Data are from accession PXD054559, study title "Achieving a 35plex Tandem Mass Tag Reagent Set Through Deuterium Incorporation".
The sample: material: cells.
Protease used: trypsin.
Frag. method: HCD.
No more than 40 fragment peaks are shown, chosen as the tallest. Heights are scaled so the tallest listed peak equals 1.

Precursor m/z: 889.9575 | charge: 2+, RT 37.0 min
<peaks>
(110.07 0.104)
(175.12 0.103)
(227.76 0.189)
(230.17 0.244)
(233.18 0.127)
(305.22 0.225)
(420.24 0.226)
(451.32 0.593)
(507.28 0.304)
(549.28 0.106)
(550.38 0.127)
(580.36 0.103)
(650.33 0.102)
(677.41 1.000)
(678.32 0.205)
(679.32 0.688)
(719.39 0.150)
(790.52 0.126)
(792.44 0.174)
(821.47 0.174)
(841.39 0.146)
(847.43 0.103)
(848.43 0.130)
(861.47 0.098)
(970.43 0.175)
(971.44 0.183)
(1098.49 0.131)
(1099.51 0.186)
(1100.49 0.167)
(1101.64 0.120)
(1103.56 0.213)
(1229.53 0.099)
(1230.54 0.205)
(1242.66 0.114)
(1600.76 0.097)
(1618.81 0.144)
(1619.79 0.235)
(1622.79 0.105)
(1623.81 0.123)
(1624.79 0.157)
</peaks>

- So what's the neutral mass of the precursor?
  1777.900 Da, where the mass equals 2 times (m/z − 1.00728).

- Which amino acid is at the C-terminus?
  Lysine, written K.

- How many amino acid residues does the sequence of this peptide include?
  It has 9 residues.

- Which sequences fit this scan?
  (+304.21)-DEEYEQMVK(+304.21)
Reliability: confident, 99%

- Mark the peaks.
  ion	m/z
y1	451.32
y2	550.38
b1	420.24
b2	549.28
b3	678.32
b4	841.39
b5	970.43
b6	1098.49
b7	1229.53
a3	650.33
whole tag	305.22
b5 isotope	971.44